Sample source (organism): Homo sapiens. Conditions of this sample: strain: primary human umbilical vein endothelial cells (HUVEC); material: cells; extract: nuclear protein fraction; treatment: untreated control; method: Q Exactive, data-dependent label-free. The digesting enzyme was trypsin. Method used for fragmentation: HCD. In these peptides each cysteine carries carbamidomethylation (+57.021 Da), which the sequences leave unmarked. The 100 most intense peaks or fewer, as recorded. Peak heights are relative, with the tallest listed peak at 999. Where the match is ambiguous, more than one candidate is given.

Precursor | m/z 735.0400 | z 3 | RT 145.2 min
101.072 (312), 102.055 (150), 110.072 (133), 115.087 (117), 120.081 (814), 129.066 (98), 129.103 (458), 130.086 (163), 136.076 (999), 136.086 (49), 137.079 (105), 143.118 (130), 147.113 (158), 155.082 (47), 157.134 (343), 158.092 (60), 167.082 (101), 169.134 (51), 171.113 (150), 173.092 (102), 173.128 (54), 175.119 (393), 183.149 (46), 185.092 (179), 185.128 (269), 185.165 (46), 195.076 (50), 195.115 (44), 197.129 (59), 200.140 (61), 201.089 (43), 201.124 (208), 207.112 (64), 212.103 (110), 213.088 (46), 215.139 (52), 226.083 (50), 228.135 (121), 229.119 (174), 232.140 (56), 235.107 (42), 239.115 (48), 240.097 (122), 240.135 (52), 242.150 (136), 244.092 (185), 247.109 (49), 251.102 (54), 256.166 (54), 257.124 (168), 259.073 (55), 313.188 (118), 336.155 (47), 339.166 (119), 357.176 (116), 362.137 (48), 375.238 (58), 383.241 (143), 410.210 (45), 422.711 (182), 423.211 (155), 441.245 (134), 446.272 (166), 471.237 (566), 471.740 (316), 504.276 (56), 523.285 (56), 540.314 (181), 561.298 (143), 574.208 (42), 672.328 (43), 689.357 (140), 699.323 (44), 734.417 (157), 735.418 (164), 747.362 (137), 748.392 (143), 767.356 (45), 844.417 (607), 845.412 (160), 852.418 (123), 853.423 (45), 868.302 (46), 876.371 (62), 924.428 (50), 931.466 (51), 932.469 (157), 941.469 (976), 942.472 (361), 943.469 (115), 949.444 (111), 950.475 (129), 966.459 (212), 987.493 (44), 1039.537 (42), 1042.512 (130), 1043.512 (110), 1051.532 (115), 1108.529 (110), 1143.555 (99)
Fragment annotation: [(175.119, "y1"), (375.238, "y3"), (504.276, "y4"), (747.362, "y6"), (844.417, "y7"), (422.711, "y7^2+"), (941.469, "y8"), (471.237, "y8^2+"), (1042.512, "y9"), (1143.555, "y10"), (185.128, "b2"), (313.188, "b3"), (441.245, "b4"), (540.314, "b5"), (158.092, "y1-NH3"), (523.285, "b5-NH3"), (157.134, "a2"), (357.176, "int(IQD)"), (101.072, "imm(Q)"), (102.055, "imm(E)"), (136.076, "imm(Y)"), (137.079, "imm(Y) iso1"), (423.211, "y7^2+ iso1"), (471.740, "y8^2+ iso1"), (942.472, "y8 iso1"), (943.469, "y8 iso2"), (1043.512, "y9 iso1")]
Best hit: ALQQVIQDYTTPPNEELSR at M+1, 90%
Modifications: none; Formula: C95H152N26O34; Share of listed intensity explained: 47%; Cleavages seen: 12 of 18; Protein match: Translation initiation factor eIF2B subunit delta (EIF2B4, Q9UI10); Residues: 232-250; Protein's organism: Homo sapiens; Neutral mass: 2202.098 Da (M+1 peak)